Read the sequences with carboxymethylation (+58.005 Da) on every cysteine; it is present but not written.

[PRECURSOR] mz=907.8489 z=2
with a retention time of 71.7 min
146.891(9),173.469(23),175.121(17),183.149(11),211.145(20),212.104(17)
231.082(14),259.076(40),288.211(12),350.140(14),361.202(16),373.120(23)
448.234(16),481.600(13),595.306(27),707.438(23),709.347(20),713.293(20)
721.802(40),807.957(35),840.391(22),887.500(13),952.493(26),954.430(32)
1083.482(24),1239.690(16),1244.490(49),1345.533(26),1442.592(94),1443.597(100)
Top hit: CPNPTCENMNFSWR 99%
PTMs: only the fixed ones
Formula: C75H107N21O26S3
Precursor mass error: -1.4 ppm
Matched intensity: 74%
Measured neutral mass: 1813.683 Da
Assignments: y11+ M+1 1443.597; y11+ 1442.592; y9+ 1244.490; b2+ 259.076; y11++ 721.802; y7+ 954.430; y4+ 595.306; y10+ 1345.533; y8+ 1083.482; b3+ 373.120; y6+ 840.391; y11-NH3++ 713.293; y5+ 709.347; PN internal 212.104; y1+ 175.121; y3+ 448.234; y2+ 361.202; a2+ 231.082

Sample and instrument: Organism: Mus musculus. The sample: material: CD4+ T cells. Protease for the digest: trypsin. MS used: Orbitrap Fusion.